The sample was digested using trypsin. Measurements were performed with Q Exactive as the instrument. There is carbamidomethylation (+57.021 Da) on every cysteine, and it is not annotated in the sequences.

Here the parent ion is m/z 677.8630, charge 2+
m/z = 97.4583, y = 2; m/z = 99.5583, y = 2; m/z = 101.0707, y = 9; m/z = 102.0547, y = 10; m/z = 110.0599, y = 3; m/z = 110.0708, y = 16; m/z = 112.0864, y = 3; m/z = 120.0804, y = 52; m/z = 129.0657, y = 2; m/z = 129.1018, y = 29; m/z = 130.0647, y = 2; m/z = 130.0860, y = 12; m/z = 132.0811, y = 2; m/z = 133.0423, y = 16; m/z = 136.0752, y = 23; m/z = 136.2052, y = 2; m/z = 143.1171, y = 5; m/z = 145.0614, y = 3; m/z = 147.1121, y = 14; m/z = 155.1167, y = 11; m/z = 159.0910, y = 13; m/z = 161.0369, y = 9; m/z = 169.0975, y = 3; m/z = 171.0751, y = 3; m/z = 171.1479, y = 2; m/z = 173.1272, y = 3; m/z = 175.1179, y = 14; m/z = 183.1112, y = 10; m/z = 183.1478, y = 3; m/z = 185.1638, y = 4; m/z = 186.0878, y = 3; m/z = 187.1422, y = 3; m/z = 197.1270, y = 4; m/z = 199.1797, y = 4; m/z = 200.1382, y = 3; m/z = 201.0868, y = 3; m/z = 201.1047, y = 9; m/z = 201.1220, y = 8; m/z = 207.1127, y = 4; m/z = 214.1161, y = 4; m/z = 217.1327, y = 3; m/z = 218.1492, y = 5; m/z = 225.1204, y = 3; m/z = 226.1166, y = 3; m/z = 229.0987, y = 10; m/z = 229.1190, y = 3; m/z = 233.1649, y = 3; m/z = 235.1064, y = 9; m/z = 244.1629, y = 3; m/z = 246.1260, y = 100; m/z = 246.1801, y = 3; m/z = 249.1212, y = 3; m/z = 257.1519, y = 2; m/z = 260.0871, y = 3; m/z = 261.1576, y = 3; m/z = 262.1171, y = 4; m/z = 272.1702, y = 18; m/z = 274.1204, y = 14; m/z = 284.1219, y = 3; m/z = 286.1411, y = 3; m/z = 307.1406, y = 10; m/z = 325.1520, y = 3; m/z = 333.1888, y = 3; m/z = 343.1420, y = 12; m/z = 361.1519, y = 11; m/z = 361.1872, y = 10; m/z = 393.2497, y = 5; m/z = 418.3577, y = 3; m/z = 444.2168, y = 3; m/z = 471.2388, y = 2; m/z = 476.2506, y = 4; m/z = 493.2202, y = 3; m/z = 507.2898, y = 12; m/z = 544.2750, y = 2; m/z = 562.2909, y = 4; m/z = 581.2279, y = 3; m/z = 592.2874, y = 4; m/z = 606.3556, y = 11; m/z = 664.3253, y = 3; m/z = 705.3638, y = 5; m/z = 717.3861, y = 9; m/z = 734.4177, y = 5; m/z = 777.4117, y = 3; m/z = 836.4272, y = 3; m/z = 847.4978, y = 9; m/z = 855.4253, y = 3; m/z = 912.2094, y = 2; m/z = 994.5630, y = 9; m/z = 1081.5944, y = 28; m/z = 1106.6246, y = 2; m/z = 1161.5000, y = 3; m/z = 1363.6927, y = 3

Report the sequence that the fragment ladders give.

Since the precursor at m/z 677.8630 has charge 2+, its neutral mass is 1353.711 Da.

y series, C-terminal residue first, counted from water plus a proton (19.018):
y1 147.1121: +128.0943 = K
y2 246.1801: +99.0680 = V
y3 393.2497: +147.0696 = F
y4 507.2898: +114.0401 = N
y5 606.3556: +99.0658 = V
y6 734.4177: +128.0621 = Q
y7 847.4978: +113.0801 = L/I
y8 994.5630: +147.0652 = F
y9 1081.5944: +87.0314 = S
End of the y ladder to MH+: 273.12 = a gap that may be C(+57.02) + L/I, or S + W (this step gives no order)

For the b series, read from the N-terminus and start from a proton (1.007):
b2 274.1204: +273.1131 = a gap that may be C(+57.02) + L/I, or S + W (this step gives no order)
b3 361.1519: +87.0315 = S

Combined: {273.1131}SFLQVNFVK. These steps give only the mass of each gap. Leu and Ile weigh the same, so both are written L.

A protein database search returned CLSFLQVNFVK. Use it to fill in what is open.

273.1131: C[+57.0215]L, 273.115 by calculation
Whole peptide: calculated 1353.711 Da, measured 1353.711.

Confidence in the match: 0.99
Explained peaks: [(101.0707, "imm. Q"), (120.0804, "imm. F"), (129.1018, "y1-H2O"), (130.0860, "y1-NH3"), (133.0423, "a1"), (147.1121, "y1"), (173.1272, "internal-LS-CO"), (183.1112, "internal-LS-H2O"), (201.1220, "internal-LS"), (207.1127, "internal-SF-CO"), (214.1161, "internal-VN"), (233.1649, "internal-FL-CO"), (235.1064, "internal-SF"), (246.1260, "a2"), (246.1801, "y2"), (261.1576, "internal-FL"), (262.1171, "internal-NF"), (274.1204, "b2"), (343.1420, "b3-H2O"), (361.1519, "b3"), (361.1872, "internal-VNF"), (393.2497, "y3"), (476.2506, "internal-SFLQ"), (507.2898, "y4"), (606.3556, "y5"), (717.3861, "y6-NH3"), (734.4177, "y6"), (847.4978, "y7"), (994.5630, "y8"), (1081.5944, "y9")]